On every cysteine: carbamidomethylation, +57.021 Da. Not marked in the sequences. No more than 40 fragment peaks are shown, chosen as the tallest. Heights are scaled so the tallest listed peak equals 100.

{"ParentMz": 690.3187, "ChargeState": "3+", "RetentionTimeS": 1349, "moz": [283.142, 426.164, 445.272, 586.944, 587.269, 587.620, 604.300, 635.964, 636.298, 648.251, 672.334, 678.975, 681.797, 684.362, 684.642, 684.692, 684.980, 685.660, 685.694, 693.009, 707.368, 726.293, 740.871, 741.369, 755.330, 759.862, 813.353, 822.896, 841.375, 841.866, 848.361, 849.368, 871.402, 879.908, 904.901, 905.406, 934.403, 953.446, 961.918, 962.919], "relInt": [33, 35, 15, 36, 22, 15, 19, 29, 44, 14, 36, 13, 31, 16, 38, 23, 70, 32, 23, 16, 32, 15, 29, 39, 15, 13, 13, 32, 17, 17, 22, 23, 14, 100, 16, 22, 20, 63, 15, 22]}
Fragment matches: 445.27 y4 | 707.37 y6 | 672.33 y12++ | 740.87 y13++ | 879.91 y15++ | 586.94 y15+++ | 953.45 y16++ | 635.96 y16+++ | 426.16 b3 | 726.29 b5 | 681.80 b11++ | 755.33 b12++ | 848.36 b14++ | 904.90 b15++ | 961.92 b16++ | 871.40 y15-NH3++ | 283.14 a2 | 684.64 precursor-NH3+++ | 636.30 y16+++ M+1 | 684.98 precursor-NH3+++ M+1 | 741.37 y13++ M+1 | 905.41 b15++ M+1
Proposed sequence: YFDYHHAANDKFDAINK, 0.99
Formula: C95H129N25O28
Calculated monoisotopic mass: 2067.9439 Da
Precursor error: -4.6 ppm
Matched intensity: 68%
Bond coverage: 11 of 16
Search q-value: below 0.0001
Source protein: Carboxypeptidase Q (NU08_3908, A0A444VUU4)

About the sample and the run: This one is from Flavobacterium sp. F52. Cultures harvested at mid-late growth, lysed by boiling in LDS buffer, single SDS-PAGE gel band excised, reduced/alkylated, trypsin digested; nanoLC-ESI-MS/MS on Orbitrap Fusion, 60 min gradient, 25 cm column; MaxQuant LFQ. The peptides come from proteins digested with trypsin. Recorded on Orbitrap Fusion.